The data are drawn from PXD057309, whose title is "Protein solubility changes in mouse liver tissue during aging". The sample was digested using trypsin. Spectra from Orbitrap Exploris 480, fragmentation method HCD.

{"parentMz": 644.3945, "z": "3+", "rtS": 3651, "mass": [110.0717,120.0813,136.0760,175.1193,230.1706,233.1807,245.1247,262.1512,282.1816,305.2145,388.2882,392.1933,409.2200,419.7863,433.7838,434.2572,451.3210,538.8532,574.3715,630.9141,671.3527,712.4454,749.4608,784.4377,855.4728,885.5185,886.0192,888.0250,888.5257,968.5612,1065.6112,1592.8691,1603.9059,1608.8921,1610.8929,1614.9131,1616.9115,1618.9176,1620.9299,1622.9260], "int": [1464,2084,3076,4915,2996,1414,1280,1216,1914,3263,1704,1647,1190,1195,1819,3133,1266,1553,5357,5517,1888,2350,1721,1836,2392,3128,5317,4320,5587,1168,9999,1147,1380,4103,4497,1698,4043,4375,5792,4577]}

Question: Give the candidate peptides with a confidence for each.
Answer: [+304.2071]-EK[+304.2071]PLALYVFSR - 99%

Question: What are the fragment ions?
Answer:
1065.6112	y9
630.9141	b6++
574.3715	b5++
175.1193	y1
305.2145	cleaved tag
434.2572	b1
136.0760	imm. Y
855.4728	y7
712.4454	b7++
120.0813	imm. F
282.1816	PLA internal
671.3527	y5
784.4377	y6
433.7838	b2++
749.4608	y10++
392.1933	y3-NH3
538.8532	b4++
245.1247	y2-NH3
262.1512	y2
409.2200	y3
968.5612	y8

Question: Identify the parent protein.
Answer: Aldehyde dehydrogenase family 3 member A2 (Aldh3a2, P47740), residues 356 to 366; number of other genes with the same peptide: 2.